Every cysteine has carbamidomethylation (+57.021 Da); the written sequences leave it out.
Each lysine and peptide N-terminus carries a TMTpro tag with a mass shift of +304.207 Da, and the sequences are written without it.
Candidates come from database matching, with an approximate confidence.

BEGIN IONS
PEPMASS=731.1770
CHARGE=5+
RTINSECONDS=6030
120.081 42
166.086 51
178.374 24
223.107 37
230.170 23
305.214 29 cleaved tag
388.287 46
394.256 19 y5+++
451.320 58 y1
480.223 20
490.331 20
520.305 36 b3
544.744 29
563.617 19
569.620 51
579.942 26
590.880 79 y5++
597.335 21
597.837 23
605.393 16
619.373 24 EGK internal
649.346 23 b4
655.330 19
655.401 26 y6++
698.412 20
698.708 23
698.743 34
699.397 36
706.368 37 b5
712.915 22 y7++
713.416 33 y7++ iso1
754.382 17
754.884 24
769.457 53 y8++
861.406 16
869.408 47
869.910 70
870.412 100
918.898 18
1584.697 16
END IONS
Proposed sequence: GSAEGS[Phospho]S[Phospho]DEEGKLVIDEPAKEK
Probability correct: 90%
Modifications: phosphorylation on S6 and phosphorylation on S7; Share of listed intensity explained: 33%; From protein: Hepatoma-derived growth factor (Hdgf, P51859); Location: 127-148; Taxon: Mus musculus; Precursor neutral mass: 3650.849 Da

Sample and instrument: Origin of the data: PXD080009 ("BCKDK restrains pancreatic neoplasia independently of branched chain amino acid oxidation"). The specimen is from Mus musculus. Mouse pancreas tissue from a KRAS G12D PanIN model was analysed to study the role of BCKDK and BCKDH complex loss in pancreatic neoplasia. Phosphopeptides were enriched and quantified with TMT 16-plex labelling. Sample details: material: pancreas tissue; extract: phosphopeptide enrichment (Fe-NTA). enzyme=trypsin. Fragmentation was carried out by HCD, with Orbitrap Fusion Lumos as the instrument.